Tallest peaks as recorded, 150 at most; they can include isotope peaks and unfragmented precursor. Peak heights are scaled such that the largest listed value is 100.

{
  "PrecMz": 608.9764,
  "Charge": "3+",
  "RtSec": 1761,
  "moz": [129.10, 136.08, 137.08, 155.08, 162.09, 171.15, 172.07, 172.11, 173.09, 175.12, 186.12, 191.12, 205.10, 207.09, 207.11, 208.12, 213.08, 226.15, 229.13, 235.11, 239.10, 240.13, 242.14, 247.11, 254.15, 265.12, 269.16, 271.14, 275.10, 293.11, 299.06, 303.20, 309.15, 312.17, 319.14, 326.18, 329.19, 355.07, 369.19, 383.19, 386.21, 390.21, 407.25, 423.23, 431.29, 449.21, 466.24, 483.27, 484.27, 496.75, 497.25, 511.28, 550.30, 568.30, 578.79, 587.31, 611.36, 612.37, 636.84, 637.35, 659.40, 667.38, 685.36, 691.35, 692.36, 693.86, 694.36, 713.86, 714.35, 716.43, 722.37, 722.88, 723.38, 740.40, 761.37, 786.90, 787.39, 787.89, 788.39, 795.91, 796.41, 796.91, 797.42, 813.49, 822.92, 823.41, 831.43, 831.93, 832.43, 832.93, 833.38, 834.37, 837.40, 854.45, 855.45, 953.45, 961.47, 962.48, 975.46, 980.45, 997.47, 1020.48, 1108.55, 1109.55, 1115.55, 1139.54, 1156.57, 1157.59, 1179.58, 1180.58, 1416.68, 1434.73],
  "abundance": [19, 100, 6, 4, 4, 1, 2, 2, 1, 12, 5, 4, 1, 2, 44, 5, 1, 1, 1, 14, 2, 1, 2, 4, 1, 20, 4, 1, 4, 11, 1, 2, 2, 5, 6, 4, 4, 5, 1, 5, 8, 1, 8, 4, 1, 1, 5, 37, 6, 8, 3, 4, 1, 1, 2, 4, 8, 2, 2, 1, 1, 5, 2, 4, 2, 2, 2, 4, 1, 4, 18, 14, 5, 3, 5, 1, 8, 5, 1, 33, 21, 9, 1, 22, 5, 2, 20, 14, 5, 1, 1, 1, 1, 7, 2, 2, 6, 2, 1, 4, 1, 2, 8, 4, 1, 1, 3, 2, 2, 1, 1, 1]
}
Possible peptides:
1) YAFGNVYRNEKPGPGR, 99%
Modified residues: none
Formula: C82H121N25O23
Intensity explained: 67%
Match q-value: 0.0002
Residues whose order the peaks leave open: Y7-R8, P14-G15
Fragment matches:
136.08 → immonium Y
137.08 → immonium Y iso1
155.08 → internal-PG
172.07 → internal-GN
175.12 → y1
205.10 → internal-FG
207.11 → a2
208.12 → a2 iso1
226.15 → internal-KP
235.11 → b2
242.14 → y5(2+)
271.14 → internal-GNV
309.15 → internal-PGPG
312.17 → y3-NH3
319.14 → internal-FGN
329.19 → y3
369.19 → y4-NH3
386.21 → y4
466.24 → y5-NH3
483.27 → y5
484.27 → y5 iso1
578.79 → y10-NH3(2+)
587.31 → y10(2+)
611.36 → y6
612.37 → y6 iso1
636.84 → y11(2+)
637.35 → y11(2+) iso1
693.86 → y12(2+)
694.36 → y12(2+) iso1
713.86 → y13-NH3(2+)
714.35 → y13-NH3(2+) iso1
722.37 → y13(2+)
722.88 → y13(2+) iso1
723.38 → y13(2+) iso2
740.40 → y7
786.90 → y14-H2O(2+)
787.39 → y14-NH3(2+)
787.89 → y14-NH3(2+) iso1
788.39 → y14-NH3(2+) iso2
795.91 → y14(2+)
796.41 → y14(2+) iso1
796.91 → y14(2+) iso2
797.42 → y14(2+) iso3
822.92 → y15-NH3(2+)
831.43 → y15(2+)
831.93 → y15(2+) iso1
832.43 → y15(2+) iso2
832.93 → y15(2+) iso3
854.45 → y8
855.45 → y8 iso1
953.45 → b8-H2O

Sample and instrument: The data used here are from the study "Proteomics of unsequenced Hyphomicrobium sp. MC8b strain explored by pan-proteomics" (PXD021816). The specimen is from Hyphomicrobium sp. MC8b. Sample details: strain: MC8b; material: cells; medium: mineral minimal medium; time: exponential phase; genome: PRJEB40967. Digestion enzyme: trypsin. Measurements were performed with Q Exactive HF as the instrument.